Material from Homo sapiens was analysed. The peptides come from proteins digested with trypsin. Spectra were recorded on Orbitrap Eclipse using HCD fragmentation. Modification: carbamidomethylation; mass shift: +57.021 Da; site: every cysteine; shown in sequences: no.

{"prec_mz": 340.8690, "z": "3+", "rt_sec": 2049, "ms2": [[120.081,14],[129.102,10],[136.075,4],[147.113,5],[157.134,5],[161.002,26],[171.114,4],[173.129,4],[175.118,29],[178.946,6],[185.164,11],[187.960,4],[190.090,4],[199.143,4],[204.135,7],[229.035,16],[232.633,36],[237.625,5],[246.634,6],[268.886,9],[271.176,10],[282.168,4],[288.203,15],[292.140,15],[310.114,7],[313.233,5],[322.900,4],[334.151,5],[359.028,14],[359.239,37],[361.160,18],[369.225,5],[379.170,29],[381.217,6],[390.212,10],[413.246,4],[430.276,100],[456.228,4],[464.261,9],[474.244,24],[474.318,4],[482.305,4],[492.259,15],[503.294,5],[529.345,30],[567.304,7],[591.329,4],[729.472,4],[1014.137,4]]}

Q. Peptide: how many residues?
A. A total of 10 residues.

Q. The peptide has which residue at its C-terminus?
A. Arginine, R.

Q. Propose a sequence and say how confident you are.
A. PGHSLVAAIR
Estimated probability: 99%

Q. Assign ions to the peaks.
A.
175.12	y1+
288.20	y2+
359.24	y3+
430.28	y4+
529.35	y5+
729.47	y7+
292.14	b3+
379.17	b4+
190.09	b4++
492.26	b5+
246.63	b5++
591.33	b6+
271.18	y2-NH3+
413.25	y4-NH3+
361.16	b4-H2O+
474.24	b5-H2O+
237.63	b5-H2O++
464.26	a5+
171.11	int. VA

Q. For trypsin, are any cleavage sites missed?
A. No, none.

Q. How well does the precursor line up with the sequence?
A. By calculation the m/z is 340.8698, which means an error of -2.4 ppm.